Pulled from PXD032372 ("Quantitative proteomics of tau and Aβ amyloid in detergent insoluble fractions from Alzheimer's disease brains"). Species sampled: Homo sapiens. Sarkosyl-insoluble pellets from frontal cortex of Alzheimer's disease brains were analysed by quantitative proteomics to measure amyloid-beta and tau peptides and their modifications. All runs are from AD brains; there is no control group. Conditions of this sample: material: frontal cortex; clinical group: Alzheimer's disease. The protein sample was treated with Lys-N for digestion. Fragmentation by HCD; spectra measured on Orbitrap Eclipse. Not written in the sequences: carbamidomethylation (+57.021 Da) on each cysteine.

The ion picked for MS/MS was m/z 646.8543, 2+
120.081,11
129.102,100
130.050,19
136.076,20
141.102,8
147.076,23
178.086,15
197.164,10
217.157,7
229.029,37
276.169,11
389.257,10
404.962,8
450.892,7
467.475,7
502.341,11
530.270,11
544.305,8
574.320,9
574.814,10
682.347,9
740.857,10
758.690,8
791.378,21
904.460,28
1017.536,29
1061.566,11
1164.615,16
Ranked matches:
1. KFLIDKNGCVV [very high, 99%]
Chemical formula: C58H97N15O16S | Share of listed intensity explained: 32% | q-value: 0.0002 | Taxon: Homo sapiens | Measured neutral mass: 1291.694 Da
Peak labels:
120.081,11 = immonium F
129.102,100 = unknown
130.050,19 = unknown
136.076,20 = unknown
141.102,8 = unknown
147.076,23 = unknown
178.086,15 = unknown
197.164,10 = unknown
217.157,7 = y2
229.029,37 = unknown
276.169,11 = b2
389.257,10 = b3
404.962,8 = unknown
450.892,7 = unknown
467.475,7 = unknown
502.341,11 = b4
530.270,11 = b9-NH3 2+
544.305,8 = unknown
574.320,9 = unknown
574.814,10 = unknown
682.347,9 = unknown
740.857,10 = unknown
758.690,8 = unknown
791.378,21 = y7
904.460,28 = y8
1017.536,29 = y9
1061.566,11 = unknown
1164.615,16 = y10